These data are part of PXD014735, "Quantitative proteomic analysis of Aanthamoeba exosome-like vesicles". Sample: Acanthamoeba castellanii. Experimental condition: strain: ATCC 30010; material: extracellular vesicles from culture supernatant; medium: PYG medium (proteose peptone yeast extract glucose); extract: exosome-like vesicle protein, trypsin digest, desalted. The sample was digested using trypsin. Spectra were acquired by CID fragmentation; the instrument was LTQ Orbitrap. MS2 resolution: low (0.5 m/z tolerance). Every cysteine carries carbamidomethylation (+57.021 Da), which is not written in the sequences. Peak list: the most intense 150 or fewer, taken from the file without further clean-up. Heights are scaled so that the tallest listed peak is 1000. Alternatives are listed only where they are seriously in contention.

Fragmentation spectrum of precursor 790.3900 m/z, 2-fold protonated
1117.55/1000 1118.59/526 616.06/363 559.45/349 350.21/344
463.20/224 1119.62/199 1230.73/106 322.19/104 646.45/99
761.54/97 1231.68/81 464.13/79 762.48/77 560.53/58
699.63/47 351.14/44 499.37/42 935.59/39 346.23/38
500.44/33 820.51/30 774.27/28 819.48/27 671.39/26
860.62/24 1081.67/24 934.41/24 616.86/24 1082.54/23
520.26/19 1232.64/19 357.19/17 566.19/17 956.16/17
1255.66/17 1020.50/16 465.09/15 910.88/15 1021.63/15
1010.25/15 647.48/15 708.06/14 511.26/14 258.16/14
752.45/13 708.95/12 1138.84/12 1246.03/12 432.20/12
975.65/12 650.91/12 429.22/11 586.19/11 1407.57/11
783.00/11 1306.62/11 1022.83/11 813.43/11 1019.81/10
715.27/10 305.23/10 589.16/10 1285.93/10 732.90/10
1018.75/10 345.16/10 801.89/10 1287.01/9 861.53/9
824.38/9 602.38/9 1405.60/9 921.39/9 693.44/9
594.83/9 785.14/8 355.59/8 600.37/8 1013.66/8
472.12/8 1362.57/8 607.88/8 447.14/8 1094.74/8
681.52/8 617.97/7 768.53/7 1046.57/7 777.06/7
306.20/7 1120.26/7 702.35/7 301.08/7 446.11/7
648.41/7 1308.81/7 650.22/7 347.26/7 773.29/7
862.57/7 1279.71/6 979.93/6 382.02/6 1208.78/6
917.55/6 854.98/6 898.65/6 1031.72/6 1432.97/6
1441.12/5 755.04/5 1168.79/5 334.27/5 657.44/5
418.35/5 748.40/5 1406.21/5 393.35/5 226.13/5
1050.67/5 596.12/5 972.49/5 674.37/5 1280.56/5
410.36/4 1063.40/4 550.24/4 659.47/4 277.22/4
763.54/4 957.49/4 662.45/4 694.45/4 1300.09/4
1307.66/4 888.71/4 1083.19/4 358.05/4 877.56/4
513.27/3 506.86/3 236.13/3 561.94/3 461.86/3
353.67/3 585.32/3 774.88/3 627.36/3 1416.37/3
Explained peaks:
499.37 y4
646.45 y5
761.54 y6
860.62 y7
1117.55 y9
559.45 y9²⁺
1230.73 y10
616.06 y10²⁺
350.21 b2
463.20 b3
819.48 b6
934.41 b7
1081.67 b8
322.19 a2
351.14 b2 isotope
464.13 b3 isotope
647.48 y5 isotope
861.53 y7 isotope
1118.59 y9 isotope
1231.68 y10 isotope
Candidate: YWLPCVDFPQVR (confidence 99%)
PTMs: only the fixed ones | Chemical formula: C75H106N18O18S | Calculated monoisotopic mass: 1578.7653 Da | Explained intensity: 70% | Bond coverage: 6 of 11 | From protein: Peptidase family m1 domain containing protein (ACA1_217330, L8GQB4) | Position in protein: 160-171 | Taxon: Acanthamoeba castellanii | Observed mass: 1578.765 Da | Residues the ladder does not order: Y1-W2, P4-C5, P9-R12